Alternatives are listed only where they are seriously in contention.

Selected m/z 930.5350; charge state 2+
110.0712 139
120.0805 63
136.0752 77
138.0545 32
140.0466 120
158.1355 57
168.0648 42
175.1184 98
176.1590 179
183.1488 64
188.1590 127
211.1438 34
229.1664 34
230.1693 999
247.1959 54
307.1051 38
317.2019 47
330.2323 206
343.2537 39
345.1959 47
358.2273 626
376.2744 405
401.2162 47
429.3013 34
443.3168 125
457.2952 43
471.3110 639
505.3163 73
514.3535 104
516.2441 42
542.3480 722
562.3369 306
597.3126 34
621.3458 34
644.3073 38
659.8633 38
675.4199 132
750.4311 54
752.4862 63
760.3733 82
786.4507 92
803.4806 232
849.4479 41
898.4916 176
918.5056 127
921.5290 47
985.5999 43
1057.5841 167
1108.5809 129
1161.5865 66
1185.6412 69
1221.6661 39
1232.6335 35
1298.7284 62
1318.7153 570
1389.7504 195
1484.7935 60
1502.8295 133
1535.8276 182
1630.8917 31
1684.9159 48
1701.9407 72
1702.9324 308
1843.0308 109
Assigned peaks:
376.2744: y1 +K[TMT6plex]
505.3163: y2 +E
562.3369: y3 +G
675.4199: y4 +L
803.4806: y5 +Q
918.5056: y6 +D
1108.5809: y7 +W[Trp->Kynurenin]
1221.6661: y8 +I
1318.7153: y9 +P
659.8633: y9 2+
1389.7504: y10 +A
1502.8295: y11 +L
358.2273: b1 +[TMT6plex]-Q
471.3110: b2 +L
542.3480: b3 +A
752.4862: b5 +PI
1057.5841: b7 +W[Trp->Kynurenin]D
1185.6412: b8 +Q
1298.7284: b9 +L
1484.7935: b11 +GE
786.4507: y5-NH3
330.2323: a1
443.3168: a2
514.3535: a3
921.5290: prec-H2O 2+
183.1488: int PI-CO
211.1438: int PI
401.2162: int PIW[Trp->Kynurenin]
516.2441: int PIW[Trp->Kynurenin]D
230.1693: cleaved tag
Match: [TMT6plex]-QLAPIW[Trp->Kynurenin]DQLGEK[TMT6plex], 90%
Molecular formula: C79[13C]8H140N18[15N]2O24; Precursor error: -0.2 ppm; Matched intensity: 71%; Backbone bonds with an ion: 11 of 11; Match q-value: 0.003; Stretches of unproven order: none

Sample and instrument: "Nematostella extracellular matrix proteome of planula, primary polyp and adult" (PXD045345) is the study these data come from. Sample organism: Nematostella vectensis. Recorded for this sample: material: decellularized mesoglea (extracellular matrix). Proteolysis was carried out with trypsin. The peptides were measured on Q Exactive.